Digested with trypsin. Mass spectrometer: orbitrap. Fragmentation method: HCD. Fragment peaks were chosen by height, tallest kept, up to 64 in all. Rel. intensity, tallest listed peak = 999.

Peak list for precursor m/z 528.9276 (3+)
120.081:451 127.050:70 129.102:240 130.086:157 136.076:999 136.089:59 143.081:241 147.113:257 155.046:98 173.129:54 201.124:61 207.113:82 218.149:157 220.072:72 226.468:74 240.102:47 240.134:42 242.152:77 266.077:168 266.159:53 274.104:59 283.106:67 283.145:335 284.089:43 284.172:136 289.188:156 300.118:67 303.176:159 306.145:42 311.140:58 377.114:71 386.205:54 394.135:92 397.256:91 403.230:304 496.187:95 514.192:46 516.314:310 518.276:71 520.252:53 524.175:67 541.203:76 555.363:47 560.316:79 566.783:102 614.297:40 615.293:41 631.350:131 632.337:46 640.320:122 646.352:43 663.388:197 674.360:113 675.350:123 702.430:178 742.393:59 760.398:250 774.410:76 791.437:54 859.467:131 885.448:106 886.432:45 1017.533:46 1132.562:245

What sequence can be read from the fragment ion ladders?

Since the precursor at m/z 528.9276 has charge 3+, its neutral mass is 1583.761 Da.

y ions: C-terminus first, starting mass water plus a proton (19.018):
y1 147.113: +128.095 = K
y2 284.172: +137.059 = H
y3 397.256: +113.084 = L/I
y4 560.316: +163.060 = Y
y5 631.350: +71.034 = A
y6 760.398: +129.048 = E
y7 859.467: +99.069 = V
y9 1017.533: +158.066 = maybe A + S, or G + T; order not shown
y10 1132.562: +115.029 = D
Spacing between the final y ion and MH+: 452.21 = a gap of unknown composition

b ions read from the N-terminal end; the starting point is a proton (1.007):
b2 143.081: +142.074 = tentatively A + A
b3 306.145: +163.064 = Y

Given the precursor mass, the b ion at 306.145 and the y ion at 1132.562 break bonds that are 147.07 apart: F

What the steps support is {142.074}YFD{158.066}VEAYLHK; they leave the rest open. L stands for leucine or isoleucine, which have the same mass.

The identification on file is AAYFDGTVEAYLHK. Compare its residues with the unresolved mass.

142.074 = AA (calculated 142.074)
158.066 = GT (calculated 158.069)
Total: 1583.762 Da calculated, 1583.761 Da from the precursor.

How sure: near certain, 99%
Annotation: 120.081 = immonium F, 129.102 = y1-H2O+, 130.086 = y1-NH3+, 136.076 = immonium Y, 143.081 = b2+, 147.113 = y1+, 173.129 = int(TV-CO), 201.124 = int(TV), 266.159 = y2-H2O+, 274.104 = int(DGT), 283.145 = int(YF-CO), 284.172 = y2+, 306.145 = b3+, 311.140 = int(YF), 397.256 = y3+, 560.316 = y4+, 566.783 = y10++, 631.350 = y5+, 640.320 = y11++, 742.393 = y6-H2O+, 760.398 = y6+, 859.467 = y7+, 1017.533 = y9+, 1132.562 = y10+